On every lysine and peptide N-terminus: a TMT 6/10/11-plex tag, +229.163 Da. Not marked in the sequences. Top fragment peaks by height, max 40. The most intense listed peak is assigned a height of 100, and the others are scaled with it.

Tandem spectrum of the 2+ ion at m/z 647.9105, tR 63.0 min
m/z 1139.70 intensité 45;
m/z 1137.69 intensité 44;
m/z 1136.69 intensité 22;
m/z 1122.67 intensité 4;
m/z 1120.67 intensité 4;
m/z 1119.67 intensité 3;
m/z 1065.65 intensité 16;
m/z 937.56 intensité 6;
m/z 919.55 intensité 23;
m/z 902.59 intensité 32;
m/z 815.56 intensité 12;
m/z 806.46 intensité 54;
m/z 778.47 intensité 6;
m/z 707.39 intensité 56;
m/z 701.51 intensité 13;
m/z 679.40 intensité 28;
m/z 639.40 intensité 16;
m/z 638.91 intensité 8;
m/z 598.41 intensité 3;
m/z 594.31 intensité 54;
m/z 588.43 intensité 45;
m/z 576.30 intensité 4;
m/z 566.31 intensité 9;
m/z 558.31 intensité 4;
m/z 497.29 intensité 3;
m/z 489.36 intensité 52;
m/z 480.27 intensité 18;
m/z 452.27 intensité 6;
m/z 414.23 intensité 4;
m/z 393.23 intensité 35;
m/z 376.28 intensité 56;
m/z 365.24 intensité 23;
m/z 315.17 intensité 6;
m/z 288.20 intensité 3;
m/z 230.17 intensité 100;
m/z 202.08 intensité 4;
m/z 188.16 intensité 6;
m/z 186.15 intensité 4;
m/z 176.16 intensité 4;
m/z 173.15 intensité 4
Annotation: 376.28 y1, 489.36 y2, 588.43 y3, 701.51 y4, 815.56 y5, 902.59 y6, 393.23 b1, 480.27 b2, 594.31 b3, 707.39 b4, 806.46 b5, 919.55 b6, 576.30 b3-18, 365.24 a1, 452.27 a2, 566.31 a3, 679.40 a4, 778.47 a5, 638.91 prec-18^2, 639.40 prec-17^2, 202.08 int(SN), 315.17 int(SNI), 414.23 int(SNIV), 230.17 intact tag
Shortlist:
* YSNIVLK	99%
Mods: only the fixed ones
Formula: C55[13C]8H105N11[15N]2O15
Cleavages seen: 6 of 6
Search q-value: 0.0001
Measured neutral mass: 1293.806 Da
Order not shown by the fragments: none

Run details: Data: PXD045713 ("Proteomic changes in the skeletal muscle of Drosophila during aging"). Organism(s): Drosophila melanogaster. The sample: run type: fraction series; strain: w1118; material: thorax (skeletal muscle), male; mixed conditions: age 1 week and 8 weeks; fraction: 6. Protein digestion was performed with trypsin. Recorded with HCD fragmentation (instrument: Orbitrap Fusion).